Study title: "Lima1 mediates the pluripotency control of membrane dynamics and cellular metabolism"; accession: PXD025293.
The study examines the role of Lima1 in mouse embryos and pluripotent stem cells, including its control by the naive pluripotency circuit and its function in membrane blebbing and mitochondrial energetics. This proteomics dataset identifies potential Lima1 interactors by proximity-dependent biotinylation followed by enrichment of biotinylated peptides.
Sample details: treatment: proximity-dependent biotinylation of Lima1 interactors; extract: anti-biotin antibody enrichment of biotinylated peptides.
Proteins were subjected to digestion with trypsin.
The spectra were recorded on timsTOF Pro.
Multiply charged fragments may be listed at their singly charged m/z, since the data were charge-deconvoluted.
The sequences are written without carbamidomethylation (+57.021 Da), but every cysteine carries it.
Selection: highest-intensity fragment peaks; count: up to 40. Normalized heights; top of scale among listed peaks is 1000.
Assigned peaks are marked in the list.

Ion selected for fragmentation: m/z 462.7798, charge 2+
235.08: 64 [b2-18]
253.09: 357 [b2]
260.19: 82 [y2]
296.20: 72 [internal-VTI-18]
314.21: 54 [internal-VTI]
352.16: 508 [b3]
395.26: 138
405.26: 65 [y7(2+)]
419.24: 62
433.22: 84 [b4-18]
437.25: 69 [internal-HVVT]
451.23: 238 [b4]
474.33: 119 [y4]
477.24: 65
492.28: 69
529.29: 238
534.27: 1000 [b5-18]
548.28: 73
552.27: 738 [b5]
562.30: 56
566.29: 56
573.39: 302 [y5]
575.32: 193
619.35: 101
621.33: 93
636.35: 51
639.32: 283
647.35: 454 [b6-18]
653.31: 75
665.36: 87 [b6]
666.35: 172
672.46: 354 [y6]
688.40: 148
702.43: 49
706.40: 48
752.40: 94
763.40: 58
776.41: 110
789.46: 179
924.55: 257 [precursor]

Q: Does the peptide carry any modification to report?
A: None to report.

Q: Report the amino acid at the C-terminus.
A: Lysine [K].

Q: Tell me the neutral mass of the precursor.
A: 923.545 Da, where the mass equals 2 times (m/z − 1.00728).

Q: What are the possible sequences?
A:
#1 DHVVTIIK [0.99]

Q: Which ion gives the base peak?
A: For m/z 534.27, the assignment is b5-18: the first 5 residues (DHVVT), charge 1+ after loss of water.

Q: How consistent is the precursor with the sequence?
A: Theoretical m/z 462.7793; mass error +1.1 ppm.

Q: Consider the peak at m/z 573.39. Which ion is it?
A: The identity of the m/z 573.39 peak is y5: the last 5 residues (VTIIK), charge 1+.